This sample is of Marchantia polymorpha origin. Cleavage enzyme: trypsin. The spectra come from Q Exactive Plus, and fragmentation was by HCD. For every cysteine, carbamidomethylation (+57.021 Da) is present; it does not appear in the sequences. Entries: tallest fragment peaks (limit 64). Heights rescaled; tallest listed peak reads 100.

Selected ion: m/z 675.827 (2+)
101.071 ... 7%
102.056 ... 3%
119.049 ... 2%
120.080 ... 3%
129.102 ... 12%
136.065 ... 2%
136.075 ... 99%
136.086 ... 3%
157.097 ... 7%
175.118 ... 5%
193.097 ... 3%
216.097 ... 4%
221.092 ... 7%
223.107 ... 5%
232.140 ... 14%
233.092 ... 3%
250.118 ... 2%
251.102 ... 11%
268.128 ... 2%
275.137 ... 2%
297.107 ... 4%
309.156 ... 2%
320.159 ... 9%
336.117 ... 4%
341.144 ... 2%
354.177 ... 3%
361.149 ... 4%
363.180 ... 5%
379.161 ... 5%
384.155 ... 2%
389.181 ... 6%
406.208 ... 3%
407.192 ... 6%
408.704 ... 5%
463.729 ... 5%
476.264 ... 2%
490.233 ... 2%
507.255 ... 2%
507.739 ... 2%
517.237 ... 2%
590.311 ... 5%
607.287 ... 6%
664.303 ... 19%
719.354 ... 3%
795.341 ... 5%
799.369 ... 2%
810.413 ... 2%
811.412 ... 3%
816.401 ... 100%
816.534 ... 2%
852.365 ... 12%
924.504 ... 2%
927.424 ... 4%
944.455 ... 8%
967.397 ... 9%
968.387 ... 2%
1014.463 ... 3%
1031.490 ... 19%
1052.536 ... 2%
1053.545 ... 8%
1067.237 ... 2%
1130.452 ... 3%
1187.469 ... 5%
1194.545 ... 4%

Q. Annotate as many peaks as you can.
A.
175.12	y1
232.14	y2
363.18	y3
476.26	y4
590.31	y5
719.35	y6
816.40	y7
408.70	y7(2+)
944.46	y8
1031.49	y9
1194.55	y10
157.10	b2
320.16	b3
407.19	b4
799.37	y7-NH3
463.73	y8-H2O(2+)
1014.46	y9-NH3
507.74	y9-NH3(2+)
389.18	b4-H2O
517.24	b5-H2O
129.10	a2
216.10	int. SQ
223.11	int. YS-CO
233.09	int. YS-H2O
251.10	int. YS
341.14	int. PEN
361.15	int. YSQ-H2O
379.16	int. YSQ
101.07	immonium Q
102.06	immonium E
136.08	immonium Y

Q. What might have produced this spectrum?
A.
1. GVYSQPENIMGR, near certain
Likely also present: YGYDGMGPYDGR [z=2] - b2 221.09, b3 384.16, y6 664.30, y7 795.34, y8 852.37, y9 967.40, y10 1130.45, y11 1187.47